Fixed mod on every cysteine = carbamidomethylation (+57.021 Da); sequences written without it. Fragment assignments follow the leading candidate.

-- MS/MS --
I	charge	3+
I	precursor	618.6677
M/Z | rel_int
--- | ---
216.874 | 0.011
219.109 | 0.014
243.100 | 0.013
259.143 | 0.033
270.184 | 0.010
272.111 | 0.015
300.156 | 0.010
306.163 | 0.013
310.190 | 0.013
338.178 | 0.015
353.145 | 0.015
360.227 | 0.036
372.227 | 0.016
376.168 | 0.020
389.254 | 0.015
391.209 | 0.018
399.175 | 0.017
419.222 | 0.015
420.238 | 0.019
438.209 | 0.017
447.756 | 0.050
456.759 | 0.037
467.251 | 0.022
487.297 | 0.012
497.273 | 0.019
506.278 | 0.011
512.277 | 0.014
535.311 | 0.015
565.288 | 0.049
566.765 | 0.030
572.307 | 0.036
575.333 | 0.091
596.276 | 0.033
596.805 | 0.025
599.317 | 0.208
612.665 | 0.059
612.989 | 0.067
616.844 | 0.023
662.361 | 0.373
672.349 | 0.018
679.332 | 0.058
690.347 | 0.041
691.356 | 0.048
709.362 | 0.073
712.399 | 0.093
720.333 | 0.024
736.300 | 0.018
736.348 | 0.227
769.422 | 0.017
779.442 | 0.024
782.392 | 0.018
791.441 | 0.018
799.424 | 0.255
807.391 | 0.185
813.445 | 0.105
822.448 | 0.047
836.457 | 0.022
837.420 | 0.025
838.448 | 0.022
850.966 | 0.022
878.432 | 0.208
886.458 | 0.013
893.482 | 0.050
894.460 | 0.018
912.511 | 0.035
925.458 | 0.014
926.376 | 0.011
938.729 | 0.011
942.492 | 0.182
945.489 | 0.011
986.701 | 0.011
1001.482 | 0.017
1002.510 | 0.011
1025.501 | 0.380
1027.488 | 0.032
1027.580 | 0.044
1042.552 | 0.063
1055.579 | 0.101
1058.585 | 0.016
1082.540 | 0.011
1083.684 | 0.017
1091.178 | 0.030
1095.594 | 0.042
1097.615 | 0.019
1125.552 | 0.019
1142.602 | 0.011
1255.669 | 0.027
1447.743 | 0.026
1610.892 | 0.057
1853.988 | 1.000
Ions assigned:
389.254 → y3 +ITR
575.333 → y4 +W
662.361 → y5 +S
799.424 → y6 +H
912.511 → y7 +L
456.759 → y7(2+)
1142.602 → y9 +TE
1255.669 → y10 +I
599.317 → b5
300.156 → b5(2+)
712.399 → b6 +I
813.445 → b7 +T
942.492 → b8 +E
1055.579 → b9 +L
259.143 → y2-NH3
372.227 → y3-NH3
782.392 → y6-NH3
391.209 → y6-H2O(2+)
447.756 → y7-H2O(2+)
512.277 → y8-H2O(2+)
1125.552 → y9-NH3
925.458 → b8-NH3
1447.743 → b12-H2O
1027.580 → a9
612.665 → p-H2O(3+)
612.989 → p-NH3(3+)
1853.988 → p
Match: RLDVDITELHSWITR [0.99]
Formula: C82H132N24O25
Monoisotopic mass: 1852.9795 Da
Precursor mass error: +0.9 ppm
Measured neutral mass: 1852.981 Da
Order not fixed by the main ion series: R1-D5, I13-R15

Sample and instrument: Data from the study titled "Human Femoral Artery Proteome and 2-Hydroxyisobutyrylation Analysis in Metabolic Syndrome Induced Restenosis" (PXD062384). Sample origin: Homo sapiens. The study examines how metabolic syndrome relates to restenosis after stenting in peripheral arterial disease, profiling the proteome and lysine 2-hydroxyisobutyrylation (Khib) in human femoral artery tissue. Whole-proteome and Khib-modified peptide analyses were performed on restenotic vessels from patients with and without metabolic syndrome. The digestion used trypsin. Instrument | timsTOF Pro. Where isotope peaks gave a fragment's charge, it was converted to its singly charged m/z.